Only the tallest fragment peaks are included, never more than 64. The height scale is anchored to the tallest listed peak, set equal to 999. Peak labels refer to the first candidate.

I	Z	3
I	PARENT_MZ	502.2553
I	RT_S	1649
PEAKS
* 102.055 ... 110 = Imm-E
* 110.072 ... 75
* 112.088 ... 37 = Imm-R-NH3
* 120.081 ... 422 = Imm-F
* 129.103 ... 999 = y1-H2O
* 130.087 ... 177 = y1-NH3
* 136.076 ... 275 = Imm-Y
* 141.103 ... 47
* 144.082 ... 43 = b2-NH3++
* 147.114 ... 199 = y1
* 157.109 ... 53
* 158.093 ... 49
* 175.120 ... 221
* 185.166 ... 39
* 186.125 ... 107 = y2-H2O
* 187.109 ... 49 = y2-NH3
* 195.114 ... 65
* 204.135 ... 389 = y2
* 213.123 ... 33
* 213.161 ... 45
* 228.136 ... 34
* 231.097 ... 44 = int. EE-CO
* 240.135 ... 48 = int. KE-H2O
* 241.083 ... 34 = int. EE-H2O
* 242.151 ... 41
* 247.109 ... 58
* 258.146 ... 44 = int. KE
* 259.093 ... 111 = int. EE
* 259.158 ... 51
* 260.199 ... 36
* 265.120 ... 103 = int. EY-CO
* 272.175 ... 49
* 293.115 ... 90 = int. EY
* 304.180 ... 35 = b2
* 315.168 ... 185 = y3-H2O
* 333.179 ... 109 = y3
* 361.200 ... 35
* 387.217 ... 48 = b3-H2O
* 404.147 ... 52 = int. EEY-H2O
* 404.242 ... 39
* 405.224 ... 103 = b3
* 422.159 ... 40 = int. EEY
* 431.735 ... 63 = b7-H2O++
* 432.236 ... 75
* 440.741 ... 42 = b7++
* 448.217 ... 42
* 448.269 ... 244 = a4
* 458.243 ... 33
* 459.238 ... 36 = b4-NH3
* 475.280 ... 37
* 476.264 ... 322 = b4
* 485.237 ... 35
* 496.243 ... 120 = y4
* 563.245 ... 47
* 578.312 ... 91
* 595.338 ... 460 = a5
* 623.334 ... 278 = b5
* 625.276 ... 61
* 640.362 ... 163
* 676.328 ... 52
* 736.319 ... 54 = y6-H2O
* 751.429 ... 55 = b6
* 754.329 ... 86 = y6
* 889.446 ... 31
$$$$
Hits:
* RFTAFKEEYEGK, 99%
Intensity explained: 77%; Bonds covered: 10 of 11; Organism: Homo sapiens; Precursor neutral mass: 1503.744 Da; Order not fixed by the main ion series: R1-F2

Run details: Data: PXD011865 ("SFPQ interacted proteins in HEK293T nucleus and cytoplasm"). The sample was sourced from Homo sapiens. The sample: strain: HEK293T; material: cytoplasmic fraction; extract: anti-SFPQ immunoprecipitation. The peptides result from digestion with trypsin. Setup: LTQ Orbitrap Elite, HCD.